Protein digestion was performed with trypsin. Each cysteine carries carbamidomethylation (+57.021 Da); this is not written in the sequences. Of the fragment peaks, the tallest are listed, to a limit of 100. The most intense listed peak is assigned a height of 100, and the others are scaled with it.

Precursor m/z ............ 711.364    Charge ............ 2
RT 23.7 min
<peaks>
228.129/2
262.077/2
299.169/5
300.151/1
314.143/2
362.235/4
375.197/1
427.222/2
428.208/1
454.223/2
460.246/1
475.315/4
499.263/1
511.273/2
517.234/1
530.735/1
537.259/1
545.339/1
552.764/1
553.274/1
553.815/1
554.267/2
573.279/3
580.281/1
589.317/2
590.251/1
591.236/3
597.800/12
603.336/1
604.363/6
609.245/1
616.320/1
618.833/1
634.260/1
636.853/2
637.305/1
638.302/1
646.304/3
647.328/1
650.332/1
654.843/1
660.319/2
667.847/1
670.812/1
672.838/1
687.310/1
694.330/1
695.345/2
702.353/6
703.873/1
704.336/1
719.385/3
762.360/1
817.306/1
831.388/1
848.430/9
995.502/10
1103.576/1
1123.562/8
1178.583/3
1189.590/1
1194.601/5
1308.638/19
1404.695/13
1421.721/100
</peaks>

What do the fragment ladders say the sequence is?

For precursor m/z 711.364 and charge 2+: neutral mass 1420.713 Da.

y fragments, read from the C-terminus, starting with one water and one proton (19.018):
y 362.235: +343.217 = a gap that this step does not resolve
y 475.315: +113.080 = L/I
y 604.363: +129.048 = E
y 719.385: +115.022 = D
y 848.430: +129.045 = E
y 995.502: +147.072 = F
y 1123.562: +128.060 = Q
y 1194.601: +71.039 = A
y 1308.638: +114.037 = N
Step from the final y ion to the whole peptide (MH+): 113.08 = L/I

Stepping through the b ions from the N-terminus, beginning from a proton (1.007):
b2 228.129: +227.122 = a gap consistent with A + R, or L/I + N, or Q + V
b3 299.169: +71.040 = A
b4 427.222: +128.053 = Q

What the steps support is LNAQFEDEL[gap 343.217]; they leave the rest open. Each L may be isoleucine.

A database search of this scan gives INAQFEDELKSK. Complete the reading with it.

The gap of 343.217 is KSK, calculated 343.222.
Calculated mass 1420.720 Da; observed 1420.713 Da.

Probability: 0.99
What each peak is: [(228.129, "b2"), (299.169, "b3"), (314.143, "int NAQ"), (362.235, "y3"), (427.222, "b4"), (475.315, "y4"), (553.274, "y9-H2O^2+"), (597.800, "y10^2+"), (604.363, "y5"), (638.302, "b11^2+"), (646.304, "y11-NH3^2+"), (702.353, "precursor-H2O^2+"), (719.385, "y6"), (831.388, "y7-NH3"), (848.430, "y7"), (995.502, "y8"), (1123.562, "y9"), (1194.601, "y10"), (1308.638, "y11"), (1421.721, "precursor")]